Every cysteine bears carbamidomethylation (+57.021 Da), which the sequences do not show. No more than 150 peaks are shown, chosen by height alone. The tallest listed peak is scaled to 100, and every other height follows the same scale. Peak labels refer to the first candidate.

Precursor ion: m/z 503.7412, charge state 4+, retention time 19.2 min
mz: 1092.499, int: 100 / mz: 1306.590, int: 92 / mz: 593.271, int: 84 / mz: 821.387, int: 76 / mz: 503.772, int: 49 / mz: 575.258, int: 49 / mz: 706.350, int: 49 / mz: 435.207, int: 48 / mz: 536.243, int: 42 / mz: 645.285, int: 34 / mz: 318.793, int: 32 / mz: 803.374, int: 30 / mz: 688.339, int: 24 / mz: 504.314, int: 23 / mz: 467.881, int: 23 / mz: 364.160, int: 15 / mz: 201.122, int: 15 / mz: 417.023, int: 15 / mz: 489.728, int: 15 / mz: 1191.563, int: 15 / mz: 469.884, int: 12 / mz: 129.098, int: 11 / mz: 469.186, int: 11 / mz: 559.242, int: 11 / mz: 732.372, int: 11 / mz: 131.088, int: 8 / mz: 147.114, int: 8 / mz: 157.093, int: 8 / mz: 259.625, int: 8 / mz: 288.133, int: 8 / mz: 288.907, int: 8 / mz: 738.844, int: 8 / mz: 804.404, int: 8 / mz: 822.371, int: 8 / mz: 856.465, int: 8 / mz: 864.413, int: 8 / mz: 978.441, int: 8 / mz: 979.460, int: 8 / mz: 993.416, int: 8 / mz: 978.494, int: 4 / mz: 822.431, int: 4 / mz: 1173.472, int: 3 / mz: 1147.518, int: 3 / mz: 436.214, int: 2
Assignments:
m/z 147.114: y1
m/z 259.625: y5-H2O^2
m/z 288.133: y6-H2O^2
m/z 364.160: y3
m/z 435.207: y4
m/z 436.214: y4 M+1
m/z 489.728: b9^2
m/z 536.243: y5
m/z 575.258: y6-H2O
m/z 593.271: y6
m/z 645.285: b12-NH3^2
m/z 688.339: y7-H2O
m/z 706.350: y7
m/z 738.844: b14^2
m/z 803.374: y8-H2O
m/z 821.387: y8
m/z 864.413: b8
m/z 978.441: b9
m/z 1092.499: b10
m/z 1191.563: b11
m/z 1306.590: b12
Assignment: VGVHHYNGNNVDLGTACGK [99%]
Modifications: only the fixed ones; Elemental formula: C84H130N28O28S; Precursor mass error: +1.3 ppm; Matched intensity: 71%; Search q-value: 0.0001; Precursor neutral mass: 2010.936 Da

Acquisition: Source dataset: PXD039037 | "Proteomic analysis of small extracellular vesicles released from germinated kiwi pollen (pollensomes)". The sample originates from Actinidia chinensis. Extracellular vesicles (pollensomes) were isolated from the medium of kiwi pollen germinated in vitro and profiled by proteomics. The aim was to characterise the vesicle proteome and its markers such as ALIX homolog. Digestion of the proteins employed trypsin. Spectrometer: TripleTOF 6600.